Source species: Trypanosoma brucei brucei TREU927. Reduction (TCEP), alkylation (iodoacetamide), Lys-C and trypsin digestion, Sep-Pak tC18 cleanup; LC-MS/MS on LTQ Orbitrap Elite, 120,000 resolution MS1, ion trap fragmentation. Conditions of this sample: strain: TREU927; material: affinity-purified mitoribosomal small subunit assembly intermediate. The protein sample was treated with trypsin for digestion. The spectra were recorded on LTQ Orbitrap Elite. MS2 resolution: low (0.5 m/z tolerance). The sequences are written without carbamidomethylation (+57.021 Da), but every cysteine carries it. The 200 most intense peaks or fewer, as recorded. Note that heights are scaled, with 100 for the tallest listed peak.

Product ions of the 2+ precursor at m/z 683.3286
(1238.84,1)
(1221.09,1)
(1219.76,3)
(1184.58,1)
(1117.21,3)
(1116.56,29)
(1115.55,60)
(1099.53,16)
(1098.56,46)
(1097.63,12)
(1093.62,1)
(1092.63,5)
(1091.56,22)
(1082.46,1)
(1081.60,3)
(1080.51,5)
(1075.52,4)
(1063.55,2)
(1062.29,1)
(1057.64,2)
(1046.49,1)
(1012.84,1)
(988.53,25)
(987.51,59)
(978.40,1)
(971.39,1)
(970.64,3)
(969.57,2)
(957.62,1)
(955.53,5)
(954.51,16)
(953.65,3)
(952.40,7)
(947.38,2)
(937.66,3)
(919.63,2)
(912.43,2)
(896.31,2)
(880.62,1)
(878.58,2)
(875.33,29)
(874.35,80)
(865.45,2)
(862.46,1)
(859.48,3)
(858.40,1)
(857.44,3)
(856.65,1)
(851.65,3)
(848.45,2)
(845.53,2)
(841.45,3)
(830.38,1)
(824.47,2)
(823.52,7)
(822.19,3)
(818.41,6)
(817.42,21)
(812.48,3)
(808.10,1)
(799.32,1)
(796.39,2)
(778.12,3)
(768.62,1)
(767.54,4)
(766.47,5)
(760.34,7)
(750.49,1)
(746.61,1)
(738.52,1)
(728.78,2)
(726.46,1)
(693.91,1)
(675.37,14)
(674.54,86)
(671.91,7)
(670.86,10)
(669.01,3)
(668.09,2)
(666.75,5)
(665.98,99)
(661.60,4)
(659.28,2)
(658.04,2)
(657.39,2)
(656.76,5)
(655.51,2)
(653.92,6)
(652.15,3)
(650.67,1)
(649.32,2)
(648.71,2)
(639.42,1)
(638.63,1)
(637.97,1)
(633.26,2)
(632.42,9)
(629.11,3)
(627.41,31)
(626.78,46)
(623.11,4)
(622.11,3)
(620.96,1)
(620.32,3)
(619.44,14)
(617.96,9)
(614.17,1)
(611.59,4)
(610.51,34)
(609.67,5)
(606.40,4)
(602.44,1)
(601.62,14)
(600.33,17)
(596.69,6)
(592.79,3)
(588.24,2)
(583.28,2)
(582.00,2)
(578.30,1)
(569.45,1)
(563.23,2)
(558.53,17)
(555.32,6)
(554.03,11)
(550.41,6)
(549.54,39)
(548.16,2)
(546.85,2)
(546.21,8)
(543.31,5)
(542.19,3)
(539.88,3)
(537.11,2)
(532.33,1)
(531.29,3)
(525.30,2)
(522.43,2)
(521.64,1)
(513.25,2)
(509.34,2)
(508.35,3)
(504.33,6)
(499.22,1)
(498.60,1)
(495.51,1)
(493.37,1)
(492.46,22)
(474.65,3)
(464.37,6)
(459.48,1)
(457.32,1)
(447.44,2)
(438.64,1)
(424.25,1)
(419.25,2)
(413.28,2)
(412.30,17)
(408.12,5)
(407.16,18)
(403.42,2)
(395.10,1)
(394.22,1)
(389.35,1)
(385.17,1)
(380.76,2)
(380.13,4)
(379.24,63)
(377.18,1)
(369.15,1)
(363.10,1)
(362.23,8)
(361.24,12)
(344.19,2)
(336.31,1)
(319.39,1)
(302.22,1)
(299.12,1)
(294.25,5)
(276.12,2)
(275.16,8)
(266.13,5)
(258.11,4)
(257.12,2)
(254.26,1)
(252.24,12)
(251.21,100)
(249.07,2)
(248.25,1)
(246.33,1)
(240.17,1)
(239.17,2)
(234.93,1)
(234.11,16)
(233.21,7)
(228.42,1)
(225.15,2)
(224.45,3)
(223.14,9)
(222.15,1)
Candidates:
* LHQLGGCGMHQK - confident
Mods: only the fixed ones | Formula: C56H92N20O16S2 | Precursor error: -1.1 ppm | Bond coverage: 11 of 11 | Source protein: J domain-containing protein (Tb11.01.5190, Q382H7) | Taxon: Trypanosoma brucei | Order not fixed by the main ion series: none
Peaks accounted for: 223.14: a2; 233.21: b2-H2O; 251.21: b2; 275.16: y2; 361.24: b3-H2O; 379.24: b3; 380.13: b3 13C; 412.30: y3; 413.28: y3 13C; 464.37: a4; 492.46: b4; 493.37: b4 13C; 531.29: b5-H2O; 543.31: y4; 549.54: b5; 550.41: b5 13C; 558.53: y10^2; 600.33: y5; 606.40: b6; 610.51: b11^2; 626.78: y11^2; 674.54: precursor-H2O^2; 760.34: y6; 766.47: b7; 817.42: y7; 818.41: y7 13C; 823.52: b8; 824.47: b8 13C; 857.44: y8-NH3; 858.40: y8-NH3 13C; 874.35: y8; 875.33: y8 13C; 954.51: b9; 955.53: b9 13C; 987.51: y9; 988.53: y9 13C; 1091.56: b10; 1092.63: b10 13C; 1098.56: y10-NH3; 1099.53: y10-NH3 13C; 1115.55: y10; 1116.56: y10 13C; 1219.76: b11